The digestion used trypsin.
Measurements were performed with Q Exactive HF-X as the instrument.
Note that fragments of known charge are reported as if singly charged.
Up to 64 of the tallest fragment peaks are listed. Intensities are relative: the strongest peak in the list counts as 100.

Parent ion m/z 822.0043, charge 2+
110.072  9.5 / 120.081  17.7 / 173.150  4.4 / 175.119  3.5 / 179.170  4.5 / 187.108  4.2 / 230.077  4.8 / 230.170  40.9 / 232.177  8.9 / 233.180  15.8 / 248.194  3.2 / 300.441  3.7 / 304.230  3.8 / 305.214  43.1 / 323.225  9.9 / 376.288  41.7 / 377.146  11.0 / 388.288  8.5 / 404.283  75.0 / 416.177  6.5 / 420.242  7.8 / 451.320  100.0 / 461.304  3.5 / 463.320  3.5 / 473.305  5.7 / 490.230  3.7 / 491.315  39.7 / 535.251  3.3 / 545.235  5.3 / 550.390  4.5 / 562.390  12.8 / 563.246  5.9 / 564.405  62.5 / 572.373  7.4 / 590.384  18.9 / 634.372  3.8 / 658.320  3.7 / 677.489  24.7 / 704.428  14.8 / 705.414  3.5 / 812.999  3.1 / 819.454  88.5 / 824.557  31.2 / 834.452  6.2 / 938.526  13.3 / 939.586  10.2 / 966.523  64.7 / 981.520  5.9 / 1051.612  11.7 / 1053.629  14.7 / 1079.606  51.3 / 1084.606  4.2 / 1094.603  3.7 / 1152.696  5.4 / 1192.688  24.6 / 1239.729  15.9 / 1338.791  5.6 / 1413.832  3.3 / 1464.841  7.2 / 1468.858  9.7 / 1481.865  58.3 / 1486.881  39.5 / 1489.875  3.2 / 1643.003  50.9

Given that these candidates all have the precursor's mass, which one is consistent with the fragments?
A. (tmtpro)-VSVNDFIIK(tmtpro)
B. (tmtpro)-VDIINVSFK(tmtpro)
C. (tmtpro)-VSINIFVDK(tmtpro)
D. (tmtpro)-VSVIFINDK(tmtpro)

Best fit: A

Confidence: almost certain, 99%
What each peak is:
ion	m/z
F immonium	120.081
SV internal	187.108
ND internal	230.077
intact tag	305.214
a1	376.288
NDF internal	377.146
b1	404.283
SVND internal	416.177
y1	451.320
a2	463.320
b2-H2O	473.305
NDFI internal	490.230
b2	491.315
a3	562.390
y2	564.405
b3-H2O	572.373
b3	590.384
y3	677.489
b4	704.428
prec-H2O 2+	812.999
b5	819.454
y4	824.557
a6	938.526
y5	939.586
b6	966.523
a7	1051.612
y6	1053.629
b7	1079.606
y7	1152.696
b8	1192.688
y8	1239.729
prec	1643.003